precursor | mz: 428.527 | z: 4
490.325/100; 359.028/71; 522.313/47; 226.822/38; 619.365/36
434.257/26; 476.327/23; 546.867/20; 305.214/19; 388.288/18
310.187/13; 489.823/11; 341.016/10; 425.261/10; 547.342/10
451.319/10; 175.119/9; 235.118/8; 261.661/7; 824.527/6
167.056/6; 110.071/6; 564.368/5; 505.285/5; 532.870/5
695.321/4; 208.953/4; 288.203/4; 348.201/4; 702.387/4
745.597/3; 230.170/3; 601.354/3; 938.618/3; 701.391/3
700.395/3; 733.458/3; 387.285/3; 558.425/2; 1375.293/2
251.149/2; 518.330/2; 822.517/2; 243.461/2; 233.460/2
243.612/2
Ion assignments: H immonium (110.071) | y1 (175.119) | int PH (235.118) | int HI (251.149) | y4++ (261.661) | y2 (288.203) | whole tag (305.214) | y5++ (310.187) | int PHI (348.201) | y3 (425.261) | b1 (434.257) | b3++ (490.325) | y4-NH3 (505.285) | y4 (522.313) | b4++ (546.867) | b2 (547.342) | y5 (619.365)
First choice: [TMTpro]-ELK[TMTpro]LPPHIR
Confidence: confident, 99%
PTMs: a TMTpro tag on the N-terminus and a TMTpro tag on K3 | Monoisotopic mass: 1710.0802 Da | Matched intensity: 56% | Bond coverage: 8 of 8 | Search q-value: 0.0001 | Neutral mass: 1710.079 Da | Order not shown by the fragments: none

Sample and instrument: The protein sample was treated with trypsin for digestion. The instrument in this experiment was Orbitrap Fusion Lumos.